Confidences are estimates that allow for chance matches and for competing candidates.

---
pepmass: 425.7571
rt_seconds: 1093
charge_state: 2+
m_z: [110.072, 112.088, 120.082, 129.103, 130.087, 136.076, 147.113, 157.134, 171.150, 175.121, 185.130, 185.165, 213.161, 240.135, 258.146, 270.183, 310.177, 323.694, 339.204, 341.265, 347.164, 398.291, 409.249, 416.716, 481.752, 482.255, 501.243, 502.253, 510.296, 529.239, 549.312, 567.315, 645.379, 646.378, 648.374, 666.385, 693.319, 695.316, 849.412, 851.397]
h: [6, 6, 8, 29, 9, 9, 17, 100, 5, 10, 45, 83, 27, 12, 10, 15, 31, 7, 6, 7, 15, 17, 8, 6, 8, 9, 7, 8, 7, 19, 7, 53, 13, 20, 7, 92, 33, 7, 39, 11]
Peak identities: y1 = 147.11, y2 = 310.18, y3 = 409.25, y4 = 510.30, y5 = 567.32, y6 = 666.39, b2 = 185.13, y1-H2O = 129.10, y1-NH3 = 130.09, y5-H2O = 549.31, y6-H2O = 648.37, a2 = 157.13, internal LV-CO = 185.17, internal LV = 213.16, internal VGT-H2O = 240.14, internal VGT = 258.15, internal LVG = 270.18, imm(Y) = 136.08
Call: ALVGTVYK
How sure: 0.99
Calculated monoisotopic mass: 849.4960 Da; Error: +4.3 ppm; Bonds covered: 6 of 7; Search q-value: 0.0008; Protein match: tRNA 2-selenouridine synthase (SAMN02745219_00338, A0A1M6B7S0); Position in protein: 47-54; Precursor neutral mass: 849.500 Da

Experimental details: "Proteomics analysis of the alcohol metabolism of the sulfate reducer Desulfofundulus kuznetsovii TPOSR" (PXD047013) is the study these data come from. The sample analysed here came from Desulfofundulus sp. TPOSR. The sample: strain: TPOSR (DSM 110707); genome: GCF_011393055.1; material: cells; treatment: lactate (20 mM) as electron donor; time: mid-exponential phase. Protease used: trypsin. The spectra come from Orbitrap Exploris 480, and fragmentation was by HCD.